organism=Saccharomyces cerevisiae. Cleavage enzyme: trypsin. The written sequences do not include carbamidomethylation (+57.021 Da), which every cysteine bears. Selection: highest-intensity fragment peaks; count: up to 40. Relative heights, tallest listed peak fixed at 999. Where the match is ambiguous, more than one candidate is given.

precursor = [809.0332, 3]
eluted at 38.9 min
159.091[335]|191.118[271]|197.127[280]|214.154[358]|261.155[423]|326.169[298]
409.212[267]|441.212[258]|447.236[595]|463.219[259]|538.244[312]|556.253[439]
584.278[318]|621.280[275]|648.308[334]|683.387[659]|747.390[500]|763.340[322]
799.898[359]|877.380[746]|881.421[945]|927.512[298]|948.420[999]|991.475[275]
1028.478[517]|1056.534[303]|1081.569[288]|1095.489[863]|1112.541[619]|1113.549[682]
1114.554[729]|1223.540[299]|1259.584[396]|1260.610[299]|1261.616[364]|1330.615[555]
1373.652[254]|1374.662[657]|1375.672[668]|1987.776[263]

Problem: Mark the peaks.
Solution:
m/z 261.155: y2
m/z 447.236: y3
m/z 648.308: y5
m/z 763.340: y6
m/z 877.380: y7
m/z 948.420: y8
m/z 1095.489: y9
m/z 1223.540: y11
m/z 556.253: b5
m/z 881.421: b8
m/z 441.212: b8++
m/z 1028.478: b9
m/z 1259.584: b12
m/z 1330.615: b13
m/z 538.244: b5-H2O
m/z 621.280: b12-H2O++
m/z 326.169: int PEV
m/z 463.219: int EVFS
m/z 159.091: imm. W

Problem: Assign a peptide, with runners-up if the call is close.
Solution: M(ox)GLTHPEVFSSGAFANDSNWNK (0.99)

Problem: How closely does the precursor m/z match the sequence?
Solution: Compared with the calculated m/z (809.0341), the error amounts to -1.1 ppm.

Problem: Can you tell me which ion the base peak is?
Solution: m/z 948.420 is due to y8, that is, the last 8 residues (ANDSNWNK), charge 1+.